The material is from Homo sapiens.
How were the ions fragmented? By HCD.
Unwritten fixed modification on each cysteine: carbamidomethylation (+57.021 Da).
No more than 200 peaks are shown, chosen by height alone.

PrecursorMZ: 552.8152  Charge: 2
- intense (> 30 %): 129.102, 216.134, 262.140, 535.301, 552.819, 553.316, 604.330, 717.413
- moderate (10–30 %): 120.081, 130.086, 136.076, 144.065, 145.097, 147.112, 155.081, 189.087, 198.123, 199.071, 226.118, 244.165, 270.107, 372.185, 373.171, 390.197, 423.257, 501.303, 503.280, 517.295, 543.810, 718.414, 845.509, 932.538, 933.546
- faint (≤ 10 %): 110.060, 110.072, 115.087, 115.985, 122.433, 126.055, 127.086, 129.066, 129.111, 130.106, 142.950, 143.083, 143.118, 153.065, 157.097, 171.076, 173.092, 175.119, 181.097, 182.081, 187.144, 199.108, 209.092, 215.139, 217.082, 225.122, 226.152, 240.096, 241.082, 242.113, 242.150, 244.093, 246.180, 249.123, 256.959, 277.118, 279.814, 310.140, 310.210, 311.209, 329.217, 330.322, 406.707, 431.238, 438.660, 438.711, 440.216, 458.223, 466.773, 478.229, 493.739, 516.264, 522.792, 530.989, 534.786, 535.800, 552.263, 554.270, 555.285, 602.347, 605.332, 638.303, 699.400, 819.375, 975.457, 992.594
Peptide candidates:
- ATSKITLQDK - 0.99
PTMs: none
Chemical formula: C47H85N13O17
Calculated mass: 1103.6186 Da
Error: -2.5 ppm
Intensity explained: 63%
Source protein: Sorting nexin-9 (SNX9, Q9Y5X1)
Location: 525-534
Species: Homo sapiens
Order not fixed by the main ion series: none
Explained peaks: 129.102: y1-H2O | 130.086: y1-NH3 | 130.106: y1-H2O isotope | 145.097: a2 | 147.112: y1 | 155.081: b2-H2O | 171.076: internal-TS-H2O | 173.092: b2 | 187.144: internal-IT-CO | 189.087: internal-TS | 198.123: internal-SK-H2O | 215.139: internal-IT | 216.134: internal-SK | 242.113: b3-H2O | 242.150: b5-H2O^2 | 244.093: internal-QD | 262.140: y2 | 311.209: internal-SKI-H2O | 329.217: internal-SKI | 372.185: y3-H2O | 373.171: y3-NH3 | 390.197: y3 | 423.257: y7^2 | 458.223: internal-TLQD | 466.773: y8^2 | 501.303: b5 | 503.280: y4 | 517.295: y9^2 | 543.810: precursor-H2O^2 | 552.819: precursor^2 | 602.347: b6 | 604.330: y5 | 605.332: y5 isotope | 699.400: y6-H2O | 717.413: y6 | 718.414: y6 isotope | 845.509: y7 | 932.538: y8 | 933.546: y8 isotope